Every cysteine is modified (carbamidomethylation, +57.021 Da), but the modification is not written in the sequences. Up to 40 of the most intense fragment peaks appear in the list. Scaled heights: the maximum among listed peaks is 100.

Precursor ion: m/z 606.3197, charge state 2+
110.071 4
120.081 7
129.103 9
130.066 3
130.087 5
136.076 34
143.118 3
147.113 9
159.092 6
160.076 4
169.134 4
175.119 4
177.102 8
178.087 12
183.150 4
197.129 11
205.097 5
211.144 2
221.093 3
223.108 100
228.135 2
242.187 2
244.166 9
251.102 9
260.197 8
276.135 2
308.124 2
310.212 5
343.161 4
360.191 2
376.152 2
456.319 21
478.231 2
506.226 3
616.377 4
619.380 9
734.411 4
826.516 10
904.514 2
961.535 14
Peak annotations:
m/z 147.113: y1
m/z 260.197: y2
m/z 456.319: y4
m/z 619.380: y5
m/z 734.411: y6
m/z 904.514: y8
m/z 961.535: y9
m/z 251.102: b2
m/z 308.124: b3
m/z 478.231: b5
m/z 129.103: y1-H2O
m/z 130.087: y1-NH3
m/z 242.187: y2-H2O
m/z 223.108: a2
m/z 169.134: internal PV-CO
m/z 197.129: internal PV
m/z 221.093: internal YG
m/z 228.135: internal GGL
m/z 310.212: internal PVI
m/z 343.161: internal GGLD
m/z 360.191: internal YPV
m/z 376.152: internal DYP
m/z 136.076: imm. Y
First choice: SYGGLDYPVIK
Estimated confidence: confident, 99%
PTMs: none; Error: +1.2 ppm

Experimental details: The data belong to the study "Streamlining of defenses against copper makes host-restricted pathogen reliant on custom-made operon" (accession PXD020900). Organism: Bordetella bronchiseptica. Recorded for this sample: material: cells; medium: Stainer-Scholte medium. Proteolysis: trypsin. Mass spectrometer used: Q Exactive.